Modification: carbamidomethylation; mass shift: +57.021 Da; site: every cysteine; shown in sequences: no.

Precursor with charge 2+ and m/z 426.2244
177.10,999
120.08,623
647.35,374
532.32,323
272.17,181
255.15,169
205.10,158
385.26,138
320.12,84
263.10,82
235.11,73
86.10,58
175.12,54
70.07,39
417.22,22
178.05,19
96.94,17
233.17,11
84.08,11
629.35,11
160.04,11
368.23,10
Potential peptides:
- GFDFLPR	0.99
Molecular formula: C41H58N10O10
Monoisotopic mass: 850.4337 Da
Mass error: +0.6 ppm
From protein: Phenoloxidase 2 (PPO2, Q9V521)
Protein positions: 463-469
Taxon: Drosophila melanogaster
Residues whose order the peaks leave open: G1-F2
Peaks accounted for: 70.07 is immonium P; 86.10 is immonium L/I; 120.08 is immonium F; 175.12 is y1; 177.10 is a2; 205.10 is b2; 235.11 is int FD-CO; 255.15 is y2-NH3; 263.10 is int FD; 272.17 is y2; 320.12 is b3; 368.23 is y3-NH3; 385.26 is y3; 417.22 is precursor-H2O 2+; 532.32 is y4; 629.35 is y5-H2O; 647.35 is y5

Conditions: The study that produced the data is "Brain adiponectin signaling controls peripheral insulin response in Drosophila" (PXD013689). Origin (species): Drosophila melanogaster. Anti-Myc µMACS immunoprecipitation from whole larval lysate, SDS elution, trypsin digestion, nanoLC-MS/MS on EASY-nLC 1000 with Q Exactive Plus; Mascot/Proline identification, spectral-count quantification with an edgeR negative-binomial test. Sample details: material: whole larvae lysate; extract: anti-Myc immunoprecipitation. The digest was prepared with trypsin.